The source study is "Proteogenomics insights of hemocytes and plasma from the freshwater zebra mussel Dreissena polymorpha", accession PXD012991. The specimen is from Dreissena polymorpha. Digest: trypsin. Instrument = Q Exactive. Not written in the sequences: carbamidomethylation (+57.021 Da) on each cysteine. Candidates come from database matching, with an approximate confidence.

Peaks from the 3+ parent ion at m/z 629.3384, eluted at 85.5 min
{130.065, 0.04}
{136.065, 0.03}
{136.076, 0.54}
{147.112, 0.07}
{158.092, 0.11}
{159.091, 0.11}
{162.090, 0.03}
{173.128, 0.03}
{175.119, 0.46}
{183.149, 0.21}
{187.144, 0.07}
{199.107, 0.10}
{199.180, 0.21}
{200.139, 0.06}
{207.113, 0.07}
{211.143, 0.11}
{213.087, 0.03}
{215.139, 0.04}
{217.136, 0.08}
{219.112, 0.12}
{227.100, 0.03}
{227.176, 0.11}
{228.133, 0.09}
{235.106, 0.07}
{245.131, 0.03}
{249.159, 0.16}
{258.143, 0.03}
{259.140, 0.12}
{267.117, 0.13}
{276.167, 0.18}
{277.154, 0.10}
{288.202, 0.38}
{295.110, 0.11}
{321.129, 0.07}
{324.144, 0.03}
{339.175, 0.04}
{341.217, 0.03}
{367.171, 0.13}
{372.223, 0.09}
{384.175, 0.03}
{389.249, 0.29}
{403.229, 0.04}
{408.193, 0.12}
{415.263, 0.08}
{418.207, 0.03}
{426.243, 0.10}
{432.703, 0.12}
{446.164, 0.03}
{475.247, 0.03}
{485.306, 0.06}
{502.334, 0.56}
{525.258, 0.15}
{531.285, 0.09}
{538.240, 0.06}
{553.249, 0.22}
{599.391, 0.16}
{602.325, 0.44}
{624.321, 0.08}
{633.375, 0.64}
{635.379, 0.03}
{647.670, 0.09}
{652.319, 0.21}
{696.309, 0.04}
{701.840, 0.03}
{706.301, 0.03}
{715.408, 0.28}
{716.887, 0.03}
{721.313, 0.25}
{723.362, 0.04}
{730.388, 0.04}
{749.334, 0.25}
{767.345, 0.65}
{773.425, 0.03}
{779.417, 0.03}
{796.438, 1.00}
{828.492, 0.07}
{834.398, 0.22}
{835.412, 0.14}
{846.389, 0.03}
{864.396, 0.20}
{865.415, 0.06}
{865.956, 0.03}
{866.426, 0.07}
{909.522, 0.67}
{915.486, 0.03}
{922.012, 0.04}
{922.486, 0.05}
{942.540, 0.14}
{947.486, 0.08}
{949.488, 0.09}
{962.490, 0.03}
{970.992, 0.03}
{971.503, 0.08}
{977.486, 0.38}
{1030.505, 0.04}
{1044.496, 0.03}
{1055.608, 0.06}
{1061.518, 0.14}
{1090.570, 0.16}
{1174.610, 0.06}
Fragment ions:
* 175.119 = y1
* 276.167 = y2
* 389.249 = y3
* 502.334 = y4
* 633.375 = y5
* 796.438 = y6
* 909.522 = y7
* 367.171 = b4
* 553.249 = b5
* 652.319 = b6
* 767.345 = b7
* 384.175 = b7²⁺
* 864.396 = b8
* 432.703 = b8²⁺
* 977.486 = b9
* 1090.570 = b10
* 158.092 = y1-NH3
* 259.140 = y2-NH3
* 372.223 = y3-NH3
* 485.306 = y4-NH3
* 779.417 = y6-NH3
* 749.334 = b7-H2O
* 846.389 = b8-H2O
* 339.175 = a4
* 525.258 = a5
* 624.321 = a6
* 949.488 = a9
* 183.149 = int(PI-CO)
* 187.144 = int(LT-CO)
* 199.180 = int(IL-CO)
* 211.143 = int(PI)
* 213.087 = int(DP)
* 215.139 = int(LT)
* 217.136 = int(ML-CO)
* 227.176 = int(IL)
* 245.131 = int(ML)
* 249.159 = int(LY-CO)
* 267.117 = int(YM-CO)
* 277.154 = int(LY)
* 295.110 = int(YM)
* 324.144 = int(HW)
* 408.193 = int(LYM)
* 538.240 = int(HWVD)
* 136.076 = imm Y
* 159.091 = imm W
Peptide: AGTHWVDPILYMLLTR, 99%
Modified residues: none
Elemental formula: C88H136N22O22S
Monoisotopic mass: 1884.9920 Da
Error: +0.7 ppm
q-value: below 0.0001
Neutral mass: 1884.993 Da